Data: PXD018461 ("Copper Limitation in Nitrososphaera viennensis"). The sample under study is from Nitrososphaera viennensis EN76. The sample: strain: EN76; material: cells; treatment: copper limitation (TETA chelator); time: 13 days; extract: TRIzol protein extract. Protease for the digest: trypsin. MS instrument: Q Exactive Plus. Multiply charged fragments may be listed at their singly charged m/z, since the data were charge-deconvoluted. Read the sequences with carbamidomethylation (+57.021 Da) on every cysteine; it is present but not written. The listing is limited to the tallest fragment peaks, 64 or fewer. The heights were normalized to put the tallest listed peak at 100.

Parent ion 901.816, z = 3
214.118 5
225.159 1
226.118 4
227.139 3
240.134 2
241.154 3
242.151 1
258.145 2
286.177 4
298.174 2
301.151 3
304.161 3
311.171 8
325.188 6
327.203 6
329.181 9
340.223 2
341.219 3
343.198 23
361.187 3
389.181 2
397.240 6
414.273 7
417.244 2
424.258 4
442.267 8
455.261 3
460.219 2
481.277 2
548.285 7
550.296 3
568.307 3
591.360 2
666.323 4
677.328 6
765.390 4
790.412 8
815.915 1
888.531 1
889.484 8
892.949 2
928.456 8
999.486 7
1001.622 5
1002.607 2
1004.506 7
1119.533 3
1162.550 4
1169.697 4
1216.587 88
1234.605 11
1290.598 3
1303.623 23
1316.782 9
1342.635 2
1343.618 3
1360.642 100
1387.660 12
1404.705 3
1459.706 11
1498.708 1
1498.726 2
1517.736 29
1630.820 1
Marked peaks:
226.118: internal PGA
298.174: internal PSL
304.161: y2
341.219: b3
389.181: internal PGAY
460.219: internal PGAYA
591.360: b5
666.323: y5
765.390: y6
888.531: b8
928.456: y7
999.486: y8
1001.622: b9
1162.550: y9
1169.697: b11
1290.598: y11
1316.782: b12
1387.660: y12
Matches:
1) IINIHPSLLPAFPGAYAYVQAYER (confidence 99%)
Mods: none
Matched intensity: 15%
Backbone bonds with an ion: 13 of 23
Neutral mass: 2702.426 Da
Stretches of unproven order: I1-N3, I4-H5, P6-L8, P10-A11, G14-A15, Q20-Y22, E23-R24